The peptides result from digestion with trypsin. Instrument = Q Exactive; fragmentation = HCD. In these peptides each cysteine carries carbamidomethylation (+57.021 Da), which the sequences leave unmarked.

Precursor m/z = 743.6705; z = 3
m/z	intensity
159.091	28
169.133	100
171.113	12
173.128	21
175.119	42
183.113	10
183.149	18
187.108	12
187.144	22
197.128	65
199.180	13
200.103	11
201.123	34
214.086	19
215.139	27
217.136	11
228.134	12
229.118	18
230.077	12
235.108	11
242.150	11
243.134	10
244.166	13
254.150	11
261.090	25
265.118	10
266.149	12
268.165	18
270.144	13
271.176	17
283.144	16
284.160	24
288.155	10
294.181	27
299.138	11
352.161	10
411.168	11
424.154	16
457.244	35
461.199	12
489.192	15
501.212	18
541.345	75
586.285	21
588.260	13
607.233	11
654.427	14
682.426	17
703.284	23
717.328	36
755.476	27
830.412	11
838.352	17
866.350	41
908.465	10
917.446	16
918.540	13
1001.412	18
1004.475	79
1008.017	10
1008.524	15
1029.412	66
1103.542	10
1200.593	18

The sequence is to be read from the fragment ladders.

Taking the precursor at m/z 743.6705 with its charge of 3+, we get a neutral mass of 2227.990 Da.

The y-ion series, read from the C-terminus, with a start of 19.018 (water plus a proton):
y2 294.181: +275.163 = a gap that fits F + K (order open)
y3 457.244: +163.063 = Y
y4 586.285: +129.041 = E
y5 717.328: +131.043 = M
y6 830.412: +113.084 = L/I
y7 917.446: +87.034 = S
y8 1004.475: +87.029 = S
y9 1103.542: +99.067 = V
y10 1200.593: +97.051 = P
From the last y ion to the intact peptide (MH+): 1028.40 = a gap, not read here

For the b series, read from the N-terminus and start from a proton (1.007):
b? 489.192: +488.185 = a gap, not read here
b? 588.260: +99.068 = V
b? 703.284: +115.024 = D
b? 866.350: +163.066 = Y
b? 1029.412: +163.062 = Y

Sequence with mass gaps: <gap 488.185>VDYYPVSSLMEY<gap 275.163>. Read L as L or I.

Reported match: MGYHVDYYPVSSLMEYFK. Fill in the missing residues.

MGYH accounts for the 488.185 gap (calc. 488.184).
FK accounts for the 275.163 gap (calc. 275.163).
Its calculated mass is 2227.996 Da, and the precursor gives 2227.990.

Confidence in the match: confident
Assignments: int PVS-H2O (266.149); int SSL-H2O (270.144); int PVS (284.160); int SSL (288.155); y2 (294.181); int HVD (352.161); int MEY (424.154); y3 (457.244); a4 (461.199); b4 (489.192); y4 (586.285); b5 (588.260); b6 (703.284); y5 (717.328); y6 (830.412); a7 (838.352); b7 (866.350); y7 (917.446); a8 (1001.412); y8 (1004.475); b8 (1029.412); y9 (1103.542); y10 (1200.593)